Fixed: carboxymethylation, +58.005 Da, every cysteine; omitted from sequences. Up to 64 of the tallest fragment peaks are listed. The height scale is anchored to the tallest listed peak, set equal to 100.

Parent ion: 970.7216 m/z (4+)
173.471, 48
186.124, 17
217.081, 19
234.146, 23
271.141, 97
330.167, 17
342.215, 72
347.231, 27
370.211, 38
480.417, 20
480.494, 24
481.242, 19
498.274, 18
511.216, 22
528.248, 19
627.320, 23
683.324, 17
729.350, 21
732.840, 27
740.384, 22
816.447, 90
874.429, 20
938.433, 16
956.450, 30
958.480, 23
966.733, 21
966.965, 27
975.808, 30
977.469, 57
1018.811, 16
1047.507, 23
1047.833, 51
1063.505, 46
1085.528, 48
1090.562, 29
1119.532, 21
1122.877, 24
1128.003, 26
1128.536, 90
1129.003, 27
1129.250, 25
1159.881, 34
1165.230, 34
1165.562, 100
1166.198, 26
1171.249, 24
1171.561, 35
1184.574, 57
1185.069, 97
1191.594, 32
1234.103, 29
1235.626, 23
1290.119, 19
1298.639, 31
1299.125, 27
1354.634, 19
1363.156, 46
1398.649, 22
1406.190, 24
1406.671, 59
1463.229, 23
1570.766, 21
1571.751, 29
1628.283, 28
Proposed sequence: VGNVQELSELSEQVLETLHDAMHETLCPGVTDISK
P(correct): 0.99
Competing matches: -
Modifications: only the fixed ones
Molecular formula: C164H267N43O61S2
Explained intensity: 47%
Bond coverage: 18 of 34
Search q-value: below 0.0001
Marked peaks:
234.15 y2
347.23 y3
816.45 y8
977.47 y9
1090.56 y10
1191.59 y11
729.35 y13^2+
1063.51 y19^2+
1128.00 y20^2+
1184.57 y21^2+
1234.10 y22^2+
1406.19 y25^2+
1570.77 y28^2+
1047.51 y28^3+
271.14 b3
370.21 b4
498.27 b5
627.32 b6
740.38 b7
956.45 b9
1119.53 y20-NH3^2+
481.24 b5-NH3
342.22 a4
330.17 int(ELS)
1047.83 y28^3+ 13C
1185.07 y21^2+ 13C

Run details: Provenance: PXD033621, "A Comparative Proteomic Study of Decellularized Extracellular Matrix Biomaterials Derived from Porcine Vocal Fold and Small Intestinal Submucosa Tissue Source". The material is from Sus scrofa. Conditions of this sample: material: vocal fold; treatment: decellularized. Proteolytic enzyme: trypsin. Run on Orbitrap Fusion.